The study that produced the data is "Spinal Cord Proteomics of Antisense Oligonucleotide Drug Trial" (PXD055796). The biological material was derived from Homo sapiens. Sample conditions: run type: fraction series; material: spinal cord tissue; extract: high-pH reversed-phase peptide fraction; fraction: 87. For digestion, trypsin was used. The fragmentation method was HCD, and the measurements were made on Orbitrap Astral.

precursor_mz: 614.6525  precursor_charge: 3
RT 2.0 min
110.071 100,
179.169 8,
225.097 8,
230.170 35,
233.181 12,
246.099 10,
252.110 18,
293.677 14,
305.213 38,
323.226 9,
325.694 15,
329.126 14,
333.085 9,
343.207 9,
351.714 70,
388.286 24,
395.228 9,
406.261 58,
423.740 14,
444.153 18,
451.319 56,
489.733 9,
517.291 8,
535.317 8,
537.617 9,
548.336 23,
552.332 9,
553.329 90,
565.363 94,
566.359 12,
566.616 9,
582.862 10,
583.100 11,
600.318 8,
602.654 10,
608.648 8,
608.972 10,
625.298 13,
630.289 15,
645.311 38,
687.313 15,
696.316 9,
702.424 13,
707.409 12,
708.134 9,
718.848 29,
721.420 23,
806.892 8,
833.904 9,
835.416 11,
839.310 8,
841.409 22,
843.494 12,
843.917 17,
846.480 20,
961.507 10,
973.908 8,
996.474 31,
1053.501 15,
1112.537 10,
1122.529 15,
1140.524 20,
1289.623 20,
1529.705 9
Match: [+304.2071]-TFPAC[+57.0215]DGSHNK[+304.2071] (high)
Modifications: a TMTpro tag on the N-terminus, carbamidomethylation on C5 and a TMTpro tag on K11 | Formula: C67[13C]14H126N18[15N]4O24S | Calculated mass: 1840.9387 Da | Share of listed intensity explained: 72% | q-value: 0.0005 | Organism: Homo sapiens | Precursor neutral mass: 1840.936 Da | Order taken from the database: P3-A4
Ion assignments:
  110.071 imm(H)
  225.097 internal SH
  252.110 internal HN
  305.213 intact tag
  329.126 internal PAC[+57.0215]
  333.085 internal C[+57.0215]DG
  351.714 y3^2
  395.228 y4^2
  406.261 b1
  423.740 y5^2
  444.153 internal PAC[+57.0215]D
  451.319 y1
  535.317 b2-H2O
  548.336 y2-NH3
  553.329 b2
  565.363 y2
  608.648 p-H2O^3
  608.972 p-NH3^3
  630.289 b9-H2O^2
  645.311 y9^2
  687.313 b10-H2O^2
  696.316 b10^2
  702.424 y3
  718.848 y10^2
  721.420 b4
  846.480 y5
  961.507 y6
  996.474 b6
  1053.501 b7
  1112.537 a8
  1122.529 b8-H2O
  1140.524 b8
  1289.623 y9